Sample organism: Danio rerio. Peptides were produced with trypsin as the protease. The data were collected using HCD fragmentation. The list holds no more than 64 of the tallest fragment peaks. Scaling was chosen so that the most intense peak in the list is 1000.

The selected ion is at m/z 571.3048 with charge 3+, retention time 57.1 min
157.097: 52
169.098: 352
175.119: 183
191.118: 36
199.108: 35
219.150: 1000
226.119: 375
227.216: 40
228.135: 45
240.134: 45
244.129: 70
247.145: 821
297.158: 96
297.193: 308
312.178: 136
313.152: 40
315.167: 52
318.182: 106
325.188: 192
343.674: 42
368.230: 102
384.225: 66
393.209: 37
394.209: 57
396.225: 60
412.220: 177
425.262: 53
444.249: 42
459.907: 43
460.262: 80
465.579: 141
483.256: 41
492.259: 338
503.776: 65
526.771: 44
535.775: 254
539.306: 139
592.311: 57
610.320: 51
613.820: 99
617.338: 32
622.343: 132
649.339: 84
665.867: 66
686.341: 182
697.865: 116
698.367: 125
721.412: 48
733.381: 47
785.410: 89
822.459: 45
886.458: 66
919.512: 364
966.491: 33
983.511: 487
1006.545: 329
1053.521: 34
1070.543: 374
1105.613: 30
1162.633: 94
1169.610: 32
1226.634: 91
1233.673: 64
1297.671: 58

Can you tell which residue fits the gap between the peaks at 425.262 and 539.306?
For a gap of 114.044, the match is asparagine (N), with residue mass 114.043.

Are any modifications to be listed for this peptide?
The answer is yes: oxidation on M12.

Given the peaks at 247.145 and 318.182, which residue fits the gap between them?
Observed difference: 71.037. Matching residue: alanine (A). Residue mass: 71.037.

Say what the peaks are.
157.097 = int(GV) | 169.098 = int(AP) | 175.119 = y(1) | 199.108 = int(PT) | 219.150 = a(2) | 226.119 = int(PAG) | 228.135 = int(NL) | 240.134 = int(APA) | 244.129 = int(GVS) | 247.145 = b(2) | 297.158 = int(APAG) | 312.178 = y(2) | 315.167 = int(AGVS) | 318.182 = b(3) | 325.188 = int(PAGV) | 343.674 = y(5)++ | 393.209 = y(6)++ | 412.220 = int(PAGVS) | 425.262 = y(3) | 460.262 = y(8)-CH4SO++ | 465.579 = y(13)+++ | 483.256 = y(8)-H2O++ | 492.259 = y(8)++ | 503.776 = y(9)-CH4SO++ | 526.771 = y(9)-H2O++ | 535.775 = y(9)++ | 539.306 = y(4) | 613.820 = y(11)++ | 617.338 = y(12)-CH4SO++ | 622.343 = y(5)-CH4SO | 649.339 = y(12)++ | 665.867 = y(13)-CH4SO++ | 686.341 = y(5) | 697.865 = y(13)++ | 698.367 = y(13)++ iso1 | 721.412 = y(6)-CH4SO | 733.381 = y(14)++ | 785.410 = y(6) | 822.459 = y(7)-CH4SO | 886.458 = y(7) | 919.512 = y(8)-CH4SO | 966.491 = y(8)-NH3 | 983.511 = y(8) | 1006.545 = y(9)-CH4SO | 1053.521 = y(9)-NH3 | 1070.543 = y(9) | 1105.613 = y(10)-CH4SO | 1162.633 = y(11)-CH4SO | 1169.610 = y(10) | 1226.634 = y(11) | 1233.673 = y(12)-CH4SO | 1297.671 = y(12)

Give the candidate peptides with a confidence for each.
VFAPAGVSPTVM(ox)NLHR [high, 99%]